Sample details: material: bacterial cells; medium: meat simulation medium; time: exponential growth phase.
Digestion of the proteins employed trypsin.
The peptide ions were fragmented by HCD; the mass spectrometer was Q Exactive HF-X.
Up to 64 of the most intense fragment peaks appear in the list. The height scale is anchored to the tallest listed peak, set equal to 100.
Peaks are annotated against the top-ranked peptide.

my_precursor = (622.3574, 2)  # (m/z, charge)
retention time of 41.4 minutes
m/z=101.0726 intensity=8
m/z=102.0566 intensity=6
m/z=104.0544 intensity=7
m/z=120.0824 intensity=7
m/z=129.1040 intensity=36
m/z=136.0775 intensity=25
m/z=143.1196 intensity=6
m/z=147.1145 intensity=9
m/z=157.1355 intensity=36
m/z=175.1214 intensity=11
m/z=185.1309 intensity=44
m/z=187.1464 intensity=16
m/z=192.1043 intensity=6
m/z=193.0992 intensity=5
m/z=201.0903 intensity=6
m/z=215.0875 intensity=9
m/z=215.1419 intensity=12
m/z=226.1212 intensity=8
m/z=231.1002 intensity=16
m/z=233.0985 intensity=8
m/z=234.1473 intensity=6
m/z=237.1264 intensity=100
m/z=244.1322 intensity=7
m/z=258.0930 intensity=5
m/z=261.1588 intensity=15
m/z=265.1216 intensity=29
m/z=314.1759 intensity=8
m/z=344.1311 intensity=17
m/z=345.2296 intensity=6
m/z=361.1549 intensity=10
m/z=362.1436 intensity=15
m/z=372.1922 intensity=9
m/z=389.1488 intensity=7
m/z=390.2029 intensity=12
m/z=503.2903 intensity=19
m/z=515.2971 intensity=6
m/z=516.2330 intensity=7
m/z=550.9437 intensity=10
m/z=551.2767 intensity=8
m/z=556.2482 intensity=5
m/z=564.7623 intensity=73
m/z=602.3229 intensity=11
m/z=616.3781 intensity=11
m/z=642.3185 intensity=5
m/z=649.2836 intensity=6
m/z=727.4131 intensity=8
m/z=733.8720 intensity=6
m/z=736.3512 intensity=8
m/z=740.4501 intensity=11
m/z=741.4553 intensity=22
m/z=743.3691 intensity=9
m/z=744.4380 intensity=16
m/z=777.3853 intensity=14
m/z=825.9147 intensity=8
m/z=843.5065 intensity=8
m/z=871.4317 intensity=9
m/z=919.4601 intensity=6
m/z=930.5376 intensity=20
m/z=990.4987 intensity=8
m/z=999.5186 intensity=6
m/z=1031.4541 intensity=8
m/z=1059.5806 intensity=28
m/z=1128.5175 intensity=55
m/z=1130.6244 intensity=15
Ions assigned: y1 147.11, y2 261.16, y3 390.20, y4 503.29, y5 616.38, y6 744.44, y7 843.51, y8 930.54, y9 1059.58, y10 1130.62, b2 185.13, b3 314.18, y1-H2O 129.10, y2-NH3 244.13, y3-H2O 372.19, y6-NH3 727.41, a2 157.14, immonium Q 101.07, immonium E 102.06
Top hit: IAESVQIIENK [high]
Monoisotopic mass: 1242.6820 Da
Bonds covered: 10 of 10
From protein: Probable septum site-determining protein MinC (minC, A0AAW9KAT5)
Position in protein: 176-186
Taxon: Carnobacterium maltaromaticum
Precursor neutral mass: 1242.700 Da
Probably mixed in: TYMTELPC[Carbamidomethyl]QTC[Carbamidomethyl]HGLR, 3+, precursor 622.96. Ions: y1 175.12, b2 265.12, y3 345.23, y5 642.32, y6 743.37, y7 871.43, y9 1128.52